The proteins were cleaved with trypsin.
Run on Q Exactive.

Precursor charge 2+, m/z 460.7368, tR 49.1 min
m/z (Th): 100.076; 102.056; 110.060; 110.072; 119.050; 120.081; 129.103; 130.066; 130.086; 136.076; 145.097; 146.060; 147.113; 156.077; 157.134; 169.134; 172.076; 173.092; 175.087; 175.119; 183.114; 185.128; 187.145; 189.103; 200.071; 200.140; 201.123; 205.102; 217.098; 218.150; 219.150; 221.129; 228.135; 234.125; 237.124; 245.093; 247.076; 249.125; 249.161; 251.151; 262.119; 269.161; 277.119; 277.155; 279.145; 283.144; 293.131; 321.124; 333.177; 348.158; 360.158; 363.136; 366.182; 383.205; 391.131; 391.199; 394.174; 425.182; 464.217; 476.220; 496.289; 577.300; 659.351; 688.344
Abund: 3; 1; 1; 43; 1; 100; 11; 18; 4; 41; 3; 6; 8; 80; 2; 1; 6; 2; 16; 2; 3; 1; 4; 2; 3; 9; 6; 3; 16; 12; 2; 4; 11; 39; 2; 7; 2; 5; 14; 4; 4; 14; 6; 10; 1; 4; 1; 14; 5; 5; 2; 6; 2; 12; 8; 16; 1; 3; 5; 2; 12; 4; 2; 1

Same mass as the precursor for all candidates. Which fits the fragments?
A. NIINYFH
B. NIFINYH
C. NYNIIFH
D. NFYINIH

NFYINIH (D).

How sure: very high
Assignments: {"156.077": "y1", "269.161": "y2", "383.205": "y3", "496.289": "y4", "659.351": "y5", "262.119": "b2", "425.182": "b3", "251.151": "y2-H2O", "366.182": "y3-NH3", "245.093": "b2-NH3", "234.125": "a2", "200.140": "internal IN-CO", "228.135": "internal IN", "249.161": "internal YI-CO", "277.155": "internal YI", "391.199": "internal YIN", "110.072": "imm(H)", "120.081": "imm(F)", "136.076": "imm(Y)"}